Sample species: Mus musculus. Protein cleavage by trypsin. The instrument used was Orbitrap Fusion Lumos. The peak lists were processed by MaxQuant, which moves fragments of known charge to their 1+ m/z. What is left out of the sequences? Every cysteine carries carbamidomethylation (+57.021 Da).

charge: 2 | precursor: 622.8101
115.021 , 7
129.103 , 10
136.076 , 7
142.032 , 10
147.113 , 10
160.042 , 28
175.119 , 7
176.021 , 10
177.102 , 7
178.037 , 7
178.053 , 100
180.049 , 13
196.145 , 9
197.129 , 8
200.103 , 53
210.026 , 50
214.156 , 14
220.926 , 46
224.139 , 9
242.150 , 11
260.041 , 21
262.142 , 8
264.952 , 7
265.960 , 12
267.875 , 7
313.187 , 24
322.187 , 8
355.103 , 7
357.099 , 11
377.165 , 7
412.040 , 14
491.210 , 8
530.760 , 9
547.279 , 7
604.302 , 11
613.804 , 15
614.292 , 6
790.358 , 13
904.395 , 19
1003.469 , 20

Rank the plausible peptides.
QLVNGEINDDK, 0.99

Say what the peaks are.
147.113 y1 | 262.142 y2 | 377.165 y3 | 491.210 y4 | 790.358 y7 | 904.395 y8 | 1003.469 y9 | 242.150 b2 | 129.103 y1-H2O | 224.139 b2-H2O | 214.156 a2 | 613.804 prec-H2O(2+) | 614.292 prec-NH3(2+)

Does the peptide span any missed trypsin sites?
Zero.

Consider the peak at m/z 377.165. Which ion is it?
The annotation at m/z 377.165 is y3, which stands for the last 3 residues (DDK), charge 1+.

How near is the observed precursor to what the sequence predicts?
The mass error is +1.0 ppm, as the calculated m/z is 622.8095.

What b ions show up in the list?
b2.